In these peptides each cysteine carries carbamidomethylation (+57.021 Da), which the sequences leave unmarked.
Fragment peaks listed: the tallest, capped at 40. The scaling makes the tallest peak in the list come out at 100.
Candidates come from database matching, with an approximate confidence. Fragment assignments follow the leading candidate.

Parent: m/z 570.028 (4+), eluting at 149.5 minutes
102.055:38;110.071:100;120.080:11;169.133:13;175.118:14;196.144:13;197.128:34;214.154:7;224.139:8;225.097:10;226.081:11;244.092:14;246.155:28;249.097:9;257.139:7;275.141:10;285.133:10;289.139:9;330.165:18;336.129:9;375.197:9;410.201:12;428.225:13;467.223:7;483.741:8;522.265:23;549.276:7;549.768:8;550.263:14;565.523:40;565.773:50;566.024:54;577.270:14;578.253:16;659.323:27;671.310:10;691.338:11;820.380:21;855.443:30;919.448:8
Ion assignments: 175.118 (y1 +R), 246.155 (y2 +A), 375.197 (y3 +E), 522.265 (y4 +F), 659.323 (y5 +H), 330.165 (y5^2), 855.443 (y7 +PV), 428.225 (y7^2), 549.768 (y9^2 +NE), 671.310 (y11^2 +NE), 483.741 (y8-H2O^2), 224.139 (b2-H2O), 577.270 (b5-H2O), 578.253 (b5-NH3), 289.139 (b5-H2O^2), 691.338 (b6-NH3), 820.380 (b7-NH3), 410.201 (b7-H2O^2), 919.448 (b8-NH3), 214.154 (a2), 565.523 (precursor-H2O^4), 565.773 (precursor-NH3^4), 169.133 (int. PV-CO), 197.128 (int. PV), 225.097 (int. SH), 226.081 (int. NE-H2O), 244.092 (int. NE), 257.139 (int. HF-CO), 285.133 (int. HF), 467.223 (int. LESH), 102.055 (E immonium), 110.071 (H immonium), 120.080 (F immonium), 566.024 (precursor-NH3^4+i)
Sequence: QLESHIEVNENEPVHFEAR - probable, 90%
Modifications: none
Share of listed intensity explained: 92%
Backbone bonds with an ion: 8 of 18
Protein: Prion-like-, putative (Bma-ketn-1, A0A4E9FQM8)
Taxon: Brugia malayi
Observed mass: 2276.083 Da
Residues the ladder does not order: Q1-V8, N9-E10, N11-E12, P13-V14

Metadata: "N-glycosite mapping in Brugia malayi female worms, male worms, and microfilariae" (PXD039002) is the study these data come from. The biological material was derived from Brugia malayi. Sample details: material: whole worms; time: adult male; treatment: PNGase F deglycosylation in 18O water; extract: total tryptic peptides (no enrichment). Protease: trypsin. Run on Q Exactive.